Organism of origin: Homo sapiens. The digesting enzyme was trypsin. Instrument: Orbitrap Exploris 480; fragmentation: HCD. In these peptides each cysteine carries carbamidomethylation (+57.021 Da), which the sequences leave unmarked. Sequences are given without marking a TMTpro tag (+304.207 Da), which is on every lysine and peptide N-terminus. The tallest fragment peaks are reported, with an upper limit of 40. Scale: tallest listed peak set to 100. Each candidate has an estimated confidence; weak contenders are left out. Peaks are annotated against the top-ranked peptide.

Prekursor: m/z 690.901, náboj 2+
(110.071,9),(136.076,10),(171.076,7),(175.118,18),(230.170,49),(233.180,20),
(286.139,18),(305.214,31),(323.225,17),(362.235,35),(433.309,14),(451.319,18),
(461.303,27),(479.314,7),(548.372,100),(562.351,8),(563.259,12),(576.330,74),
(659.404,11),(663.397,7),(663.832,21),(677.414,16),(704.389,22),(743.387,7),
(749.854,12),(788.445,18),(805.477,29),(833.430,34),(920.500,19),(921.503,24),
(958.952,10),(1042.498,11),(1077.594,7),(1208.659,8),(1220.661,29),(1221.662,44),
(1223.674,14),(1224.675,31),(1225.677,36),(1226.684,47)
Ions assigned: tag ion 305.214; b1 362.235; a2 433.309; y1 451.319; b2 461.303; y2 548.372; b3 576.330; y3-H2O 659.404; y3 677.414; b4 704.389; y4-NH3 788.445; y4 805.477; b5 833.430; y5 920.500
Leading candidate: GVDQEPK
Posterior probability: 0.99
Formula: C48[13C]14H103N11[15N]4O19
Calculated monoisotopic mass: 1379.7906 Da
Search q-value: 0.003
Source protein: Cadherin-13 (CDH13, P55290)
Location: 179-185
Precursor neutral mass: 1379.787 Da
Order taken from the database: none